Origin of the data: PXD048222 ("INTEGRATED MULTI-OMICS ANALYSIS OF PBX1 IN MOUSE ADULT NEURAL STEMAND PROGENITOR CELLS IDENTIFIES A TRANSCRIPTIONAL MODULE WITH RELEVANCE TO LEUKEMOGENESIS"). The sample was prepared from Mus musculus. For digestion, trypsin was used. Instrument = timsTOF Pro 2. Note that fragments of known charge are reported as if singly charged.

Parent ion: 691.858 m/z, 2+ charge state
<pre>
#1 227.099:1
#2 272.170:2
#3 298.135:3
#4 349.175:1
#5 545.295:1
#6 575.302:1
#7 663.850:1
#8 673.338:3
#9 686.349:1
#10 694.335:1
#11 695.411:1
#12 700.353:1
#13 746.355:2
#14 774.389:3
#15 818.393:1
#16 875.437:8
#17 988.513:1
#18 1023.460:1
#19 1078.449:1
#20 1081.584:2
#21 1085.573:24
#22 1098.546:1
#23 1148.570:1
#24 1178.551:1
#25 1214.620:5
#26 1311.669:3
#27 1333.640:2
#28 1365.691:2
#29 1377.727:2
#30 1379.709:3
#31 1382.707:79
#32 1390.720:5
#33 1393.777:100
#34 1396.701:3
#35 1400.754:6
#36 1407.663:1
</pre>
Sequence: APEPLTTC(+57.02)IQPR
Probability correct: 99%
Modifications: carbamidomethylation on C8
Elemental formula: C59H99N17O19S
Theoretical neutral mass: 1381.7024 Da
Cleavages seen: 8 of 11
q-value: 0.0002
Measured neutral mass: 1381.701 Da
Stretches of unproven order: C8-Q10, P11-R12
Peak labels:
272.170  y2
673.338  y5
774.389  y6
875.437  y7
988.513  y8
1085.573  y9
1214.620  y10
1311.669  y11
298.135  b3
1382.707  precursor